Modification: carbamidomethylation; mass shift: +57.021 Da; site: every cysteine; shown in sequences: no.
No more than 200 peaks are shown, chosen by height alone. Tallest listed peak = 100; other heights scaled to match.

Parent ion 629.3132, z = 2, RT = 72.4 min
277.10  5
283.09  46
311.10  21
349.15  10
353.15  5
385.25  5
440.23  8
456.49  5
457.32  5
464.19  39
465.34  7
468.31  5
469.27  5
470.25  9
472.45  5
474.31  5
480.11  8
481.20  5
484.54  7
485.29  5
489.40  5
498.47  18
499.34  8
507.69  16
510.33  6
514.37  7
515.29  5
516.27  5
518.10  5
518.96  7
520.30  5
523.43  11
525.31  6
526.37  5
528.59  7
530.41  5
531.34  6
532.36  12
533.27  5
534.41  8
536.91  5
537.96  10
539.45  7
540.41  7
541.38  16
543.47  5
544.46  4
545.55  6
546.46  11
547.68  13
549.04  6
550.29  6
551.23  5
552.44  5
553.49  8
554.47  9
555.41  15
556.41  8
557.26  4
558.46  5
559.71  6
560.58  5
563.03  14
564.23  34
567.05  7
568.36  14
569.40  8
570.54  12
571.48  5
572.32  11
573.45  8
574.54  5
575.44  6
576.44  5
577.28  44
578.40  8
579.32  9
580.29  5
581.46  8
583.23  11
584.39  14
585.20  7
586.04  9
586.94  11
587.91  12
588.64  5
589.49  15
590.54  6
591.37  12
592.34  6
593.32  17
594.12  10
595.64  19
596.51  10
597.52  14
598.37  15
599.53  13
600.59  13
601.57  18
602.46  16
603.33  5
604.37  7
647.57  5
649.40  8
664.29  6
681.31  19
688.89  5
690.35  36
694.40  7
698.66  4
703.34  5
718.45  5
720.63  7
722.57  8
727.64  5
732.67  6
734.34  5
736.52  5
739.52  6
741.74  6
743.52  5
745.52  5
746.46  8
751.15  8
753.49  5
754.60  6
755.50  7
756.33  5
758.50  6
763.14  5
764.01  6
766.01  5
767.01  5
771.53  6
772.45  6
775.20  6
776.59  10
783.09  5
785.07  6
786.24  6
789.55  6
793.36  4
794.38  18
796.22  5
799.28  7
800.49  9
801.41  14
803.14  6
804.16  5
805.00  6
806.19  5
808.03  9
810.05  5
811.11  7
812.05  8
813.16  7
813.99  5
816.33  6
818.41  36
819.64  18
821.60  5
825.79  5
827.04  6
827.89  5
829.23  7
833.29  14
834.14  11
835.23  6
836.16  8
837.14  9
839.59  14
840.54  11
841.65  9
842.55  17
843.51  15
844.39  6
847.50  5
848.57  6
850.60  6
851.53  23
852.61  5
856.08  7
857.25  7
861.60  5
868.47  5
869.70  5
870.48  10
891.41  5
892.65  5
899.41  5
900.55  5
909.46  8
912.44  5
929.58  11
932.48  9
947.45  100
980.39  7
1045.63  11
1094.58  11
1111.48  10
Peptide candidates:
#1 YFEQLIDAMK | 99%
Mods: none
Formula: C58H88N12O17S
Neutral mass: 1256.612 Da
Assignments:
y8: 947.45
a2: 283.09
y5: 577.28
y4: 464.19
y6: 690.35
y7: 818.41
b2: 311.10
b5: 681.31
b6: 794.38
y7-NH3: 801.41
y9: 1094.58
b9: 1111.48
y3: 349.15
b7: 909.46
b3: 440.23
y5 13C: 578.40
b8: 980.39
y4 13C: 465.34
b5-NH3: 664.29
b7-H2O: 891.41

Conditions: Conditions of this sample: organism: Mus musculus gut microbiota; material: stool; treatment: 15N-labelled diet; mixture: labelled sample plus unlabelled day 0 reference. Protein digestion was performed with trypsin. Spectra were recorded on LTQ Orbitrap Elite using CID fragmentation. Fragment m/z values are accurate only to about 0.5.